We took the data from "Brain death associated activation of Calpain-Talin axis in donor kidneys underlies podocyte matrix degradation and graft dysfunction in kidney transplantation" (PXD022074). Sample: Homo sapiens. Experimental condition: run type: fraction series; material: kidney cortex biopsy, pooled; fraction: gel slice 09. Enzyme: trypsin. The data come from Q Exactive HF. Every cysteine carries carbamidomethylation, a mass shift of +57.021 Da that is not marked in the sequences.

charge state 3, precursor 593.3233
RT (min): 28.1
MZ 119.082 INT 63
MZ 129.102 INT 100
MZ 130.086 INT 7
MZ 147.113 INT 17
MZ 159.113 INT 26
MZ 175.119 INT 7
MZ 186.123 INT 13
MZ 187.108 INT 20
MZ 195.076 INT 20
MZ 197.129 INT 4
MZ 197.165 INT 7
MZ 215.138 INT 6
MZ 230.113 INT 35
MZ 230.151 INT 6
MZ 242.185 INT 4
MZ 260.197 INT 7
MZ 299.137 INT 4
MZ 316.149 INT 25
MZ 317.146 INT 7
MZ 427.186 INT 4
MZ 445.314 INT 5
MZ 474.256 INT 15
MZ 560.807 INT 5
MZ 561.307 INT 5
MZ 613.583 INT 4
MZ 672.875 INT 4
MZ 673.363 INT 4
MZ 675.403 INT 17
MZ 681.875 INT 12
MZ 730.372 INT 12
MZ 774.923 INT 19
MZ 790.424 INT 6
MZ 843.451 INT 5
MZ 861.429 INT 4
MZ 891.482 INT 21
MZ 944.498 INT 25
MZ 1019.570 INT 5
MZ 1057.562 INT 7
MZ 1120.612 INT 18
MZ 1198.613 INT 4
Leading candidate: TQSVEITKTDTEGKIK (99%)
Modifications: none | Molecular formula: C75H132N20O29 | Cleavages seen: 11 of 15 | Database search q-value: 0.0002 | Source protein: CD2-associated protein (CD2AP, Q9Y5K6) | Taxon: Homo sapiens | Neutral mass: 1776.948 Da | Order not shown by the fragments: T1-Q2, E5-I6, T11-E12, G13-K14
Annotation: 129.102 [y1-H2O], 230.113 [b2], 316.149 [internal SVE], 891.482 [y8], 774.923 [y14^2], 1120.612 [y10], 675.403 [y6], 147.113 [y1], 681.875 [y12^2], 317.146 [b3], 260.197 [y2], 130.086 [y1-NH3], 790.424 [y7], 561.307 [y10^2 isotope], 1019.570 [y9], 445.314 [y4], 560.807 [y10^2], 299.137 [b3-H2O], 242.185 [y2-H2O], 672.875 [y12-H2O^2], 673.363 [y12-NH3^2]